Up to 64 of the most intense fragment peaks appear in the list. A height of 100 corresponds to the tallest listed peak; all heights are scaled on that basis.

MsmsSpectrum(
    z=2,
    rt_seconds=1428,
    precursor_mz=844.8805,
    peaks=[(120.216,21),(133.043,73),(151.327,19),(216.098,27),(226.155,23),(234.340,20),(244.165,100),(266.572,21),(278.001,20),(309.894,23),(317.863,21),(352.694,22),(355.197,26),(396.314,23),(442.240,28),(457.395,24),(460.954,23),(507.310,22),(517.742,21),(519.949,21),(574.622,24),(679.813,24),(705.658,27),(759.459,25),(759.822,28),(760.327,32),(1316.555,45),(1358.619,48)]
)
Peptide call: VAC(cam)PMQTRPC(cam)DEPK
Certainty: fairly confident
Also possible: none
Molecular formula: C68H113N21O23S3
Theoretical neutral mass: 1687.7480 Da
Precursor error: -0.9 ppm
Matched intensity: 48%
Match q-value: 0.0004
Protein: Flavin-containing monooxygenase (LOC115592073, A0A671V0K1)
Order not fixed by the main ion series: V1-A2, P4-D11, P13-K14
Identified fragments:
ion	m/z
Imm-C(cam)	133.043
y2-H2O	226.155
y2	244.165
y3-H2O	355.197
y11++	679.813
y12++	759.822
y12++ isotope	760.327
b11	1316.555
y11	1358.619

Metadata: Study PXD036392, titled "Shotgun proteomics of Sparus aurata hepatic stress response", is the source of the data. The sample is from Sparus aurata. Conditions of this sample: material: liver; trial: net handling; time: 45 days. The digesting enzyme was trypsin. Instrument: Q Exactive.